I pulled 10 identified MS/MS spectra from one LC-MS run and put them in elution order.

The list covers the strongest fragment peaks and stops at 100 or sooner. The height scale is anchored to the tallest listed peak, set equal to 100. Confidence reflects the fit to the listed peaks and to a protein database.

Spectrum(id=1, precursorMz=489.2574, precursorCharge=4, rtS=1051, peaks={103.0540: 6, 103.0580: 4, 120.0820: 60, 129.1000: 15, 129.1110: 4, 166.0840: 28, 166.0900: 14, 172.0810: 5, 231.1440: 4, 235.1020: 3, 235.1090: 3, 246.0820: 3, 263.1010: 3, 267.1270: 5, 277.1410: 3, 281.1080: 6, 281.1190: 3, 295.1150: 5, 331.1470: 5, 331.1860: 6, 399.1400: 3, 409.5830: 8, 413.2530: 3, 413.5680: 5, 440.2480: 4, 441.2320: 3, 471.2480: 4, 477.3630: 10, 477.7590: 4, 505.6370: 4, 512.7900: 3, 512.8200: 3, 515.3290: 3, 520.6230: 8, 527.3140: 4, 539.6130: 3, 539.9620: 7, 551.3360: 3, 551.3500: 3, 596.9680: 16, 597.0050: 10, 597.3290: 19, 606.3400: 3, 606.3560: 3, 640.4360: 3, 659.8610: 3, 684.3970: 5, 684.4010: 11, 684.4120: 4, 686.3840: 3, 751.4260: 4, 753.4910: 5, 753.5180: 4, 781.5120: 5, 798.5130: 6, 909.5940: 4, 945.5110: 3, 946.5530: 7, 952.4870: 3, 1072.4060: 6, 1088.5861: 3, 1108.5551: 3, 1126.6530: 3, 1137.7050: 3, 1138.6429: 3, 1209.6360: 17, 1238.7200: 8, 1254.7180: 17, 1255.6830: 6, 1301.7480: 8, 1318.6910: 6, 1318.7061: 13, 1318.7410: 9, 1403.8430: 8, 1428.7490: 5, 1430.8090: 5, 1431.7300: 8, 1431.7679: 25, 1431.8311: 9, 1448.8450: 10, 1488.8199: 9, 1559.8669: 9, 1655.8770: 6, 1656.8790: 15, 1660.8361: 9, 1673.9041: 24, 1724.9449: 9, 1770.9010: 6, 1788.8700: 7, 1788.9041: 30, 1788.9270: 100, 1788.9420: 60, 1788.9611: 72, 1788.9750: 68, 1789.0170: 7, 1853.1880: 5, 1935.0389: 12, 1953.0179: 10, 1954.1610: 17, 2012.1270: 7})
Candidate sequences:
  KFHRVIKDFM[+15.9949]IQGGDF [confident, 98%]
Peaks accounted for:
mz,ion
166.0840,y(1)
281.1080,y(2)
781.5120,b(6)
909.5940,b(7)
512.8200,b(8)²⁺
1318.7061,b(10)
659.8610,b(10)²⁺
440.2480,b(10)³⁺
1431.7679,b(11)
1559.8669,b(12)
520.6230,b(12)³⁺
539.6130,b(13)³⁺
1673.9041,b(14)
1788.9270,b(15)
596.9680,b(15)³⁺
263.1010,y(2)-H2O
1660.8361,y(14)-H2O
551.3360,b(4)-H2O
1254.7180,b(10)-CH4SO
1655.8770,b(14)-H2O
1656.8790,b(14)-NH3
1724.9449,b(15)-CH4SO
1770.9010,b(15)-H2O
753.4910,a(6)
441.2320,int(FHR)
120.0820,imm F
129.1110,imm R

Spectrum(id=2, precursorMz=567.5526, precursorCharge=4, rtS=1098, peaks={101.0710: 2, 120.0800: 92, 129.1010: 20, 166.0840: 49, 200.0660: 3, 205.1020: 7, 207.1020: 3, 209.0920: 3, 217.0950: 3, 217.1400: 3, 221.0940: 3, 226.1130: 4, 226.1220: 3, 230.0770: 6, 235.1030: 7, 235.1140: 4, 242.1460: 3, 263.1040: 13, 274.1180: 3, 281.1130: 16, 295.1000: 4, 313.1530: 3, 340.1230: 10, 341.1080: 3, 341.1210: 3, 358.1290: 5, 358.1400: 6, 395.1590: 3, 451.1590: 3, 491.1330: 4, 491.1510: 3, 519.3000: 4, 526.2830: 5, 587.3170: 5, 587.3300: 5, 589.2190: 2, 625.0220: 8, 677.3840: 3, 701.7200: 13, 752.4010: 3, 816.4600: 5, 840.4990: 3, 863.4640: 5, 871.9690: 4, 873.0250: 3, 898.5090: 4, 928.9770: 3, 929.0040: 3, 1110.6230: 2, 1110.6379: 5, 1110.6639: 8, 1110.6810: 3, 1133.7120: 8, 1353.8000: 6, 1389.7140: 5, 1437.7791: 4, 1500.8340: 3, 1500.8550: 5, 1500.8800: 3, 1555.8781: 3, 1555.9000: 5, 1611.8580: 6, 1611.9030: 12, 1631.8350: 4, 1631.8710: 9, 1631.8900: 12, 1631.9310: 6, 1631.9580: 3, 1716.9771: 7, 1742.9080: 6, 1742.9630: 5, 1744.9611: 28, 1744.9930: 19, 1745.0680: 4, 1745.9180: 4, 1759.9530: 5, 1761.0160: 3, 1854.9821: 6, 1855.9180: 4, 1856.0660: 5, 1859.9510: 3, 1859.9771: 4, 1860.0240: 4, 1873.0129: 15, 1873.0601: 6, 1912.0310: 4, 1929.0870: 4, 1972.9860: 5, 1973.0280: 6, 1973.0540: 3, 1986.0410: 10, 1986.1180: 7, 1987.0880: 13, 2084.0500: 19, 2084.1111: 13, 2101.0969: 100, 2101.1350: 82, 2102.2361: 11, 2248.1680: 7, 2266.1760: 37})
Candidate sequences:
  KNSKFHRVIKDFMIQGGDF [confident, 99%]
Peaks accounted for:
mz,ion
166.0840,y(1)
281.1130,y(2)
395.1590,y(4)
898.5090,b(7)
1110.6639,b(9)
1353.8000,b(11)
677.3840,b(11)²⁺
1500.8340,b(12)
1631.8900,b(13)
816.4600,b(13)²⁺
1744.9611,b(14)
873.0250,b(14)²⁺
1873.0129,b(15)
625.0220,b(15)³⁺
1987.0880,b(17)
263.1040,y(2)-H2O
226.1220,b(2)-NH3
313.1530,b(3)-NH3
587.3300,b(5)-H2O
1854.9821,b(15)-H2O
1856.0660,b(15)-NH3
1912.0310,b(16)-H2O
2084.1111,b(18)-H2O
1716.9771,a(14)
230.0770,int(GGD)
358.1400,int(QGGD)
101.0710,imm Q
120.0800,imm F

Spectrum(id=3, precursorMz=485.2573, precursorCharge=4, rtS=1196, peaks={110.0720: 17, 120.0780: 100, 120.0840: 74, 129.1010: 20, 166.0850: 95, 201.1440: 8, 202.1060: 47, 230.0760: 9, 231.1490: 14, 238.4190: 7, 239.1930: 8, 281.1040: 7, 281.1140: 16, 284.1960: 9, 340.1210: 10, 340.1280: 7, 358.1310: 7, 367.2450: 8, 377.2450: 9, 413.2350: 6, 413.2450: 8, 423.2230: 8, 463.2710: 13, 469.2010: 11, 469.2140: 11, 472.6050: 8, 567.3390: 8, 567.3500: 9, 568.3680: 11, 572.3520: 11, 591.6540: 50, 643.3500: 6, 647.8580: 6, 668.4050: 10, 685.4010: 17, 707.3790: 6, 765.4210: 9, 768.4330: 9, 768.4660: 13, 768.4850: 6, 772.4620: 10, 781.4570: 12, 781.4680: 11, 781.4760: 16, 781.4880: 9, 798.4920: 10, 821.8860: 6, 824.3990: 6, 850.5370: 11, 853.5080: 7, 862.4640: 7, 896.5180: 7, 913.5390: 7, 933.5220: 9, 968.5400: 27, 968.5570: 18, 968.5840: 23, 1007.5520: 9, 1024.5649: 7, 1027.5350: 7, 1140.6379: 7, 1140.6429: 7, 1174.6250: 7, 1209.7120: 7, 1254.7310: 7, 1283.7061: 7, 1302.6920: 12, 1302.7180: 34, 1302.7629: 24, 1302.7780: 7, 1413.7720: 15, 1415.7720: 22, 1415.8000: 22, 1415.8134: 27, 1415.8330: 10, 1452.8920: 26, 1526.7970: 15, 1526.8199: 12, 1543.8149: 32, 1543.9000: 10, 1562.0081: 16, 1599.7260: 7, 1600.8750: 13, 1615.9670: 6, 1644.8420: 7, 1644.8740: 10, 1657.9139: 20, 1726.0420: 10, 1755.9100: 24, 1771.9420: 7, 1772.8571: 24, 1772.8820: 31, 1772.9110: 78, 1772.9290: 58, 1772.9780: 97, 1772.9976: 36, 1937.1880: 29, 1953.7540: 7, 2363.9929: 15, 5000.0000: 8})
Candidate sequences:
  KFHRVIKDFMIQGGDF [confident, 99%]
Peaks accounted for:
mz,ion
166.0850,y(1)
281.1140,y(2)
413.2350,b(3)
668.4050,b(5)
781.4880,b(6)
1302.7180,b(10)
1415.8000,b(11)
472.6050,b(11)³⁺
1543.8149,b(12)
772.4620,b(12)²⁺
1600.8750,b(13)
1657.9139,b(14)
1772.9290,b(15)
591.6540,b(15)³⁺
1644.8420,y(14)-H2O
1007.5520,b(8)-NH3
643.3500,b(10)-NH3²⁺
1526.8199,b(12)-NH3
1755.9100,b(15)-NH3
230.0760,int(GGD)
358.1310,int(QGGD)
110.0720,imm H
120.0780,imm F

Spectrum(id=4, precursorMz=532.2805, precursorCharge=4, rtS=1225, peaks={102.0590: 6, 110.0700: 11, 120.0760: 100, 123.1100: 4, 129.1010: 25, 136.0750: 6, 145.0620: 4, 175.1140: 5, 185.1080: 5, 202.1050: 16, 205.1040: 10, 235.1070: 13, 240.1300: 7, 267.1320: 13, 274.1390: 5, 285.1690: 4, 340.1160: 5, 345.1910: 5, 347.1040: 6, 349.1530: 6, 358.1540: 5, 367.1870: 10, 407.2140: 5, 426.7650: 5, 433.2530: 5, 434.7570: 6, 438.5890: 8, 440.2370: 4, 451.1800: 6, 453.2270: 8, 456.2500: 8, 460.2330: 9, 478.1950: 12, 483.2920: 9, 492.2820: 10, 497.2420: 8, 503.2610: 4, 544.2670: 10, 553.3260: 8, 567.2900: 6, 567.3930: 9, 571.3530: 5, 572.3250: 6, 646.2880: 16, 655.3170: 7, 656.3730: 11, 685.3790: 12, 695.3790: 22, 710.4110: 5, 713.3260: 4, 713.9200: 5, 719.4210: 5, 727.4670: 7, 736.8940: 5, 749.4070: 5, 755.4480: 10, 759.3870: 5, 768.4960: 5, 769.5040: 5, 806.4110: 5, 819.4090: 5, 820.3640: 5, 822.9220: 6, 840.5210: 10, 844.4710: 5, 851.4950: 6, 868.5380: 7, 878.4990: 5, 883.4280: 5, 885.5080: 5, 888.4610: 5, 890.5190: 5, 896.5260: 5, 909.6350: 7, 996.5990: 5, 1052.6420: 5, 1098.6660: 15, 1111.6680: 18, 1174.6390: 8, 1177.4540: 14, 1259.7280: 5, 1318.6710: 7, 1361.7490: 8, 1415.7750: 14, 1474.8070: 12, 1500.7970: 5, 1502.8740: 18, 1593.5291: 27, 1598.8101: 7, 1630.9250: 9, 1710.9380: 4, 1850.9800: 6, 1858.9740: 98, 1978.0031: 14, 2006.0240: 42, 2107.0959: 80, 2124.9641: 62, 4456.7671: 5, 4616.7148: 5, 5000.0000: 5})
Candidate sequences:
  SKFHRVIKDFMIQGGDFT [probable, 90%]
Peaks accounted for:
mz,ion
267.1320,y(2)
656.3730,b(5)
755.4480,b(6)
868.5380,b(7)
434.7570,b(7)²⁺
996.5990,b(8)
1111.6680,b(9)
695.3790,b(11)²⁺
1502.8740,b(12)
1630.9250,b(13)
844.4710,b(14)²⁺
102.0590,y(1)-H2O
478.1950,y(5)-H2O
345.1910,b(3)-H2O
851.4950,b(7)-NH3
110.0700,imm H

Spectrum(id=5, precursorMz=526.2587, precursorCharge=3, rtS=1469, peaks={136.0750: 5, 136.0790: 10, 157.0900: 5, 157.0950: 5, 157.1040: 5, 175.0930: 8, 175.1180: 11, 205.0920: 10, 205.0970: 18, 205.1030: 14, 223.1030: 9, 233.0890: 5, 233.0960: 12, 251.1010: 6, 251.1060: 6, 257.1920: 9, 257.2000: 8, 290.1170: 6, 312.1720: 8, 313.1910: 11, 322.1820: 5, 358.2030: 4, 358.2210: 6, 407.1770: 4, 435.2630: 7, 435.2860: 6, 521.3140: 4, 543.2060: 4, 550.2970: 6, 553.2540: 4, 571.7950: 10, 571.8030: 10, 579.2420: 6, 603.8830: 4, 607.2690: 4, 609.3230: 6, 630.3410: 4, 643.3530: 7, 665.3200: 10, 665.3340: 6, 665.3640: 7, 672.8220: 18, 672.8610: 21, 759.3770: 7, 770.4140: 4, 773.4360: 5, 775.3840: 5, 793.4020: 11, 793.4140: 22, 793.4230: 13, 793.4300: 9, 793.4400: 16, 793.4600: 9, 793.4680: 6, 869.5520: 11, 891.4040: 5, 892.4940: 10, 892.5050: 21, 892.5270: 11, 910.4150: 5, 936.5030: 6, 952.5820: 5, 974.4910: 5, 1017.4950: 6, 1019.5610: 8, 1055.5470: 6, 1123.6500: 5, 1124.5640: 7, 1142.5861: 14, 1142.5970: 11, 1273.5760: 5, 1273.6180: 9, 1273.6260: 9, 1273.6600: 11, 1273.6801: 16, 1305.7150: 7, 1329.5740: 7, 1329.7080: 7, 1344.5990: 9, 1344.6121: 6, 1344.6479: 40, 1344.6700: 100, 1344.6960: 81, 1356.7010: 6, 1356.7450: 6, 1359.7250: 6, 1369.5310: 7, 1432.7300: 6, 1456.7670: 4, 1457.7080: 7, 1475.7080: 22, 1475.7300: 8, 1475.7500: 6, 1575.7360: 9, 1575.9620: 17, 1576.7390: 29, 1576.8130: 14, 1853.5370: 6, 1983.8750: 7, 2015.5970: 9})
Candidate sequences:
  TMAMSYVKDDIFR [confident, 99%]
Peaks accounted for:
mz,ion
175.1180,y(1)
322.1820,y(2)
435.2630,y(3)
550.2970,y(4)
665.3200,y(5)
793.4230,y(6)
892.4940,y(7)
1055.5470,y(8)
1142.5861,y(9)
571.7950,y(9)²⁺
1273.6260,y(10)
1344.6700,y(11)
672.8220,y(11)²⁺
1475.7080,y(12)
233.0960,b(2)
1124.5640,y(9)-H2O
1457.7080,y(12)-H2O
205.1030,a(2)
1576.7390,prec
290.1170,int(AMS)
136.0750,imm Y

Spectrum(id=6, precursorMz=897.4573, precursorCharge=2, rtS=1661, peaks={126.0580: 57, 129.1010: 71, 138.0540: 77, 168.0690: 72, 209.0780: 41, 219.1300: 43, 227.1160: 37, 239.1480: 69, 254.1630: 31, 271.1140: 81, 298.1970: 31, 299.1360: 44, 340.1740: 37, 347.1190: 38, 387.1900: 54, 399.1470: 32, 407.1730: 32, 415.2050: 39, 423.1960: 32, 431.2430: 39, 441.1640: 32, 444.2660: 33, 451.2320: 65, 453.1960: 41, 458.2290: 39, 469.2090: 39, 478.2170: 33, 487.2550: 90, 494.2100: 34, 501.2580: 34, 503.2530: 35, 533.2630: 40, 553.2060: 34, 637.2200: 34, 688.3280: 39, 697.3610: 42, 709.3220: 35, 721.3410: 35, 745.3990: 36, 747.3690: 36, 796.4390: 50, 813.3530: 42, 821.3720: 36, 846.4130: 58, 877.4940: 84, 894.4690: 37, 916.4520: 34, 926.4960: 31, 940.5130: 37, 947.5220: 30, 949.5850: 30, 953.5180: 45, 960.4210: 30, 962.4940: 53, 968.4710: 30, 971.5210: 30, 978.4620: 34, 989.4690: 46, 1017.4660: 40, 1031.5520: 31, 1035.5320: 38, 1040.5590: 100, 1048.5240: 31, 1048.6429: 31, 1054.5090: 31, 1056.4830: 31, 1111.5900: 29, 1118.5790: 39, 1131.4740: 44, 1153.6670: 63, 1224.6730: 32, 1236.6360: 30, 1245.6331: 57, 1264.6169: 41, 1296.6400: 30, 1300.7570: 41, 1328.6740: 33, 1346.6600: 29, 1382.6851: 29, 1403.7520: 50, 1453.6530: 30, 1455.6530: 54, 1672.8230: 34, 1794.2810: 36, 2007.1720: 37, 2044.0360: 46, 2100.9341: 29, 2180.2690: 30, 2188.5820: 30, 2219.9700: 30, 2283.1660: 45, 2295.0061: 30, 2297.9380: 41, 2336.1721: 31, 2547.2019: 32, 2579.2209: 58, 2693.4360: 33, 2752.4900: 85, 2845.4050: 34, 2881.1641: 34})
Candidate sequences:
  SDGSFFLYSKLTVDKS [probable, 85%]
Peaks accounted for:
mz,ion
877.4940,y(8)
1040.5590,y(9)
1153.6670,y(10)
1300.7570,y(11)
796.4390,y(14)²⁺
347.1190,b(4)
494.2100,b(5)
1245.6331,b(11)
1346.6600,b(12)
1328.6740,b(12)-H2O

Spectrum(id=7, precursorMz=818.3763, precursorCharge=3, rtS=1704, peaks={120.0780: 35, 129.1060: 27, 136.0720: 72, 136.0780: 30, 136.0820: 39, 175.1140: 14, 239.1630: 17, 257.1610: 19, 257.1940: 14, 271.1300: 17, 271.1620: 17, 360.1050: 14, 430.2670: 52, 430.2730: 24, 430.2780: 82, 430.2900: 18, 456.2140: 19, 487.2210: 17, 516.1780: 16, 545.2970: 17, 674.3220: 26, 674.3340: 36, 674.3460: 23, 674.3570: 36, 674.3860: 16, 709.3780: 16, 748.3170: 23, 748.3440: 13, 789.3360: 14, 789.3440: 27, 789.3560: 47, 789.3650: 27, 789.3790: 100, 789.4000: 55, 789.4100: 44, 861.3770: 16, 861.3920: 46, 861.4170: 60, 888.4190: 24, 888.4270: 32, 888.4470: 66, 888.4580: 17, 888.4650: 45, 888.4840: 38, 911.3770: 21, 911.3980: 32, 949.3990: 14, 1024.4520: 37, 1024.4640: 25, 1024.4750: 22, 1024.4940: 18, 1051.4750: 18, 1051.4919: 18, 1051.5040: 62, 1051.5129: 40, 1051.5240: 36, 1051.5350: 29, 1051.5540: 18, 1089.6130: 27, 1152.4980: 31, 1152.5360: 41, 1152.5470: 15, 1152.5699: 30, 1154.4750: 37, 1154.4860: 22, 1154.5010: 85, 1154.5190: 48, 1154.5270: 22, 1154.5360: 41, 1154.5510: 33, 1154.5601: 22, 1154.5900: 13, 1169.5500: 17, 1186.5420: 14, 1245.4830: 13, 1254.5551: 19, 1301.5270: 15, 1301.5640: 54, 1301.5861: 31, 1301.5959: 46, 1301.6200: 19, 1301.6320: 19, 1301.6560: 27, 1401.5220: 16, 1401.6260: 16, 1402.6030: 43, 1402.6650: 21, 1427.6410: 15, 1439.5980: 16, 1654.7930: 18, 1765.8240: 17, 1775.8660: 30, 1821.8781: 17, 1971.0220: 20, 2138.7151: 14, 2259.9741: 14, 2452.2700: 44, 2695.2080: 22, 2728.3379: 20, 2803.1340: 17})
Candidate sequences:
  LPKDDEYYQFCYVDEDGVVR [confident, 99%]
Peaks accounted for:
mz,ion
430.2780,y(4)
545.2970,y(5)
674.3460,y(6)
789.3790,y(7)
888.4470,y(8)
1051.5040,y(9)
1154.5190,y(10)
1301.5861,y(11)
748.3170,y(18)³⁺
861.3920,b(7)
1024.4640,b(8)
1152.5360,b(9)
1402.6030,b(11)
257.1610,y(2)-NH3
360.1050,int(DDE)
456.2140,int(PKDD)
120.0780,imm F
136.0780,imm Y

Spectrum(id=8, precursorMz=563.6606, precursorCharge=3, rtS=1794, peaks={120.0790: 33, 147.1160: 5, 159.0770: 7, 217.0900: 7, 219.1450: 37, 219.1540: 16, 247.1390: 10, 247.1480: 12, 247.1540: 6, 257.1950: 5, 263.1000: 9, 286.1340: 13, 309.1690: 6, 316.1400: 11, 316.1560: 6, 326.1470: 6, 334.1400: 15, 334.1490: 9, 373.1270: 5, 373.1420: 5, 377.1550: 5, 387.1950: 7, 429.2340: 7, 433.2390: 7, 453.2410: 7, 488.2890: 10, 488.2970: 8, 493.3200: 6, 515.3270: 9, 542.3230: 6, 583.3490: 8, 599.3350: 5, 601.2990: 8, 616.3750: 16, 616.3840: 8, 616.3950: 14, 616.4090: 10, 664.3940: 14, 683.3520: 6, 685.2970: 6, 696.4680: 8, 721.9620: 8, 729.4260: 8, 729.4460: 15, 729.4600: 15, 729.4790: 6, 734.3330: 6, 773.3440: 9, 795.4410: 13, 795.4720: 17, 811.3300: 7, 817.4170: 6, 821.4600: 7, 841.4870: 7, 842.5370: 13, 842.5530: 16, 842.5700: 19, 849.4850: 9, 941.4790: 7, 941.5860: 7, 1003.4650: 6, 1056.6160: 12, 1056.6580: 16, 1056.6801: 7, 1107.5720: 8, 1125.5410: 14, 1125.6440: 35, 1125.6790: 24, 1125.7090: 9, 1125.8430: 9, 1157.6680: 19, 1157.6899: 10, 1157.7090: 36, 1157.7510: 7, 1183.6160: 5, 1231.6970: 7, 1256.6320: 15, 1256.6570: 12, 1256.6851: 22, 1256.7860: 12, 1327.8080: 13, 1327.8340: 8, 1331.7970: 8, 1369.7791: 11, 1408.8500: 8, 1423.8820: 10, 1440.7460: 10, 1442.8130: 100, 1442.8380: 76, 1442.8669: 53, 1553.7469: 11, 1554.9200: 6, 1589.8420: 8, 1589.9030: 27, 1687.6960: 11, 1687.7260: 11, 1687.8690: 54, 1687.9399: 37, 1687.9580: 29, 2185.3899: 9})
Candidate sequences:
  VFDAVTDVIIKNNLK [confident, 99%]
Peaks accounted for:
mz,ion
147.1160,y(1)
488.2890,y(4)
616.3750,y(5)
729.4600,y(6)
842.5530,y(7)
941.5860,y(8)
1056.6580,y(9)
1157.6899,y(10)
1256.7860,y(11)
1327.8080,y(12)
664.3940,y(12)²⁺
1442.8130,y(13)
1589.9030,y(14)
795.4410,y(14)²⁺
247.1480,b(2)
599.3350,y(5)-NH3
219.1450,a(2)
316.1560,int(VTD)
334.1400,int(FDA)
387.1950,int(DAVT)
429.2340,int(TDVI)
120.0790,imm F

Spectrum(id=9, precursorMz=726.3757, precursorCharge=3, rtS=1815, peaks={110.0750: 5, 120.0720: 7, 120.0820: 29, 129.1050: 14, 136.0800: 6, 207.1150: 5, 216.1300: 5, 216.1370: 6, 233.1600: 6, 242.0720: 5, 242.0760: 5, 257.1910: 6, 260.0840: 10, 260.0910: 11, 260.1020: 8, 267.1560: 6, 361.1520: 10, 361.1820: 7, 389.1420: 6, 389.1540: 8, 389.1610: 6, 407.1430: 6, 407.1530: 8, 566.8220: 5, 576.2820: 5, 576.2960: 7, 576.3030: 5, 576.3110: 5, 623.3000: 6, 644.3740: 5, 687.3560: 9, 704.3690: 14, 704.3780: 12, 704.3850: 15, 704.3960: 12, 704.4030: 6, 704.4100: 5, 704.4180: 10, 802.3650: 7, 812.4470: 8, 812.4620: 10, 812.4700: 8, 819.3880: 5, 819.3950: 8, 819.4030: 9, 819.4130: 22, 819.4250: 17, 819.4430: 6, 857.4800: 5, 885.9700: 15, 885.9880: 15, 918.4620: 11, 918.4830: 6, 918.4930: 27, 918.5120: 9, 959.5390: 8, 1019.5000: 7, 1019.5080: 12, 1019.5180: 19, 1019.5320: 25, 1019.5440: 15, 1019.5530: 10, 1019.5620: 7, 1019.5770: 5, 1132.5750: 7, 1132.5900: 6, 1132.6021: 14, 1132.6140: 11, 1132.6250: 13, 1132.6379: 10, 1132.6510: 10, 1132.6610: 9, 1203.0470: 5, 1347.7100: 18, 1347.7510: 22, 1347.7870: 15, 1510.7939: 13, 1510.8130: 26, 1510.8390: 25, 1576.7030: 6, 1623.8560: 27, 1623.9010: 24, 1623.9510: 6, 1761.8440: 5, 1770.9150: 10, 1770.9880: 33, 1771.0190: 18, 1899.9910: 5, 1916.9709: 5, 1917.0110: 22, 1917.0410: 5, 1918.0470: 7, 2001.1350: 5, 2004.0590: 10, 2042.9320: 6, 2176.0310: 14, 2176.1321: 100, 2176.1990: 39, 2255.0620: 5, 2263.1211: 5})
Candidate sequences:
  DGSFFLYSKLTVDKSRWQ [confident, 99%]
Peaks accounted for:
mz,ion
576.2820,y(4)
704.3850,y(5)
819.4130,y(6)
918.4830,y(7)
1019.5320,y(8)
1132.6140,y(9)
566.8220,y(9)²⁺
1347.7510,y(11)
1510.7939,y(12)
1623.9010,y(13)
812.4470,y(13)²⁺
1770.9880,y(14)
885.9880,y(14)²⁺
1918.0470,y(15)
959.5390,y(15)²⁺
260.0910,b(3)
407.1530,b(4)
687.3560,y(5)-NH3
802.3650,y(6)-NH3
1899.9910,y(15)-H2O
242.0760,b(3)-H2O
389.1420,b(4)-H2O
120.0820,imm F

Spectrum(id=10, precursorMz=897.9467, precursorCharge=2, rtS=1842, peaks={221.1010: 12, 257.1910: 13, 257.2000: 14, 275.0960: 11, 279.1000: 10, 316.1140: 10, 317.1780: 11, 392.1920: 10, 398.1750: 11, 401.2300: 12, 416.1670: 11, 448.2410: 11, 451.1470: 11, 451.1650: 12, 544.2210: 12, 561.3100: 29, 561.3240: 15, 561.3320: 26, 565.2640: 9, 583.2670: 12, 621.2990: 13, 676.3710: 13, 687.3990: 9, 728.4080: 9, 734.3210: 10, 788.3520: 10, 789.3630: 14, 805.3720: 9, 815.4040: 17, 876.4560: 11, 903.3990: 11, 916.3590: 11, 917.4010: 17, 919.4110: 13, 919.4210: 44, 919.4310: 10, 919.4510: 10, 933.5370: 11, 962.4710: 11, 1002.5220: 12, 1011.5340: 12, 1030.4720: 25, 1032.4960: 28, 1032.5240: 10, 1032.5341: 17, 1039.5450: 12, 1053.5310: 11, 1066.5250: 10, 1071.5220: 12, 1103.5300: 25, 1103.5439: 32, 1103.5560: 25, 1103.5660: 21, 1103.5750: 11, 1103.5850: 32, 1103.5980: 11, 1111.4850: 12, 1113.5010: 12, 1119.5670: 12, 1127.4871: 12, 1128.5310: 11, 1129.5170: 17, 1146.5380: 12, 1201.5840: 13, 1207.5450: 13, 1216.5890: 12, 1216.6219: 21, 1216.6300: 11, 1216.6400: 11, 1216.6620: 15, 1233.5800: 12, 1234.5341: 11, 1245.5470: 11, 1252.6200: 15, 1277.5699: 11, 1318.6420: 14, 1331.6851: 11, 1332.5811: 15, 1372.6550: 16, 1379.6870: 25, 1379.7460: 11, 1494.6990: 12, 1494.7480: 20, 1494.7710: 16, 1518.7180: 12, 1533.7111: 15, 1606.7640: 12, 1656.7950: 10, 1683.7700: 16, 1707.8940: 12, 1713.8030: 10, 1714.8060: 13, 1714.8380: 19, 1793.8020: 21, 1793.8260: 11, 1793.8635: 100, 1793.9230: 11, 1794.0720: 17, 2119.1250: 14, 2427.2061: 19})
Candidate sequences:
  DGKDYIALNEDLRSW [probable, 90%]
Peaks accounted for:
mz,ion
448.2410,y(3)
561.3100,y(4)
805.3720,y(6)
919.4310,y(7)
1032.5240,y(8)
1103.5439,y(9)
1216.6300,y(10)
1379.6870,y(11)
1494.6990,y(12)
416.1670,b(4)
876.4560,b(8)
1119.5670,b(10)
1234.5341,b(11)
788.3520,y(6)-NH3
398.1750,b(4)-H2O
1216.5890,b(11)-H2O

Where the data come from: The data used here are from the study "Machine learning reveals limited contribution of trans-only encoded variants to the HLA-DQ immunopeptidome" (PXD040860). Material from Homo sapiens was analysed. HLA-DQ affinity purification with SPVL3 antibody from cell pellets, acid elution, offline C18 RP-HPLC fractionation at pH 2 (2-min fractions), with iRT peptides added; nanoLC C18 gradient, TripleTOF 5600, positive mode IDA with CID. The sample: run type: fraction series; strain: IHW09063; material: HLA-homozygous B lymphoblastoid cells; medium: RPMI with 15% fetal bovine serum and sodium pyruvate; extract: HLA-DQ-bound peptides (SPVL3 antibody affinity eluate); fraction: RP-HPLC fraction 23. No protease step here; the peptides were measured undigested. The mass spectrometer was TripleTOF 5600.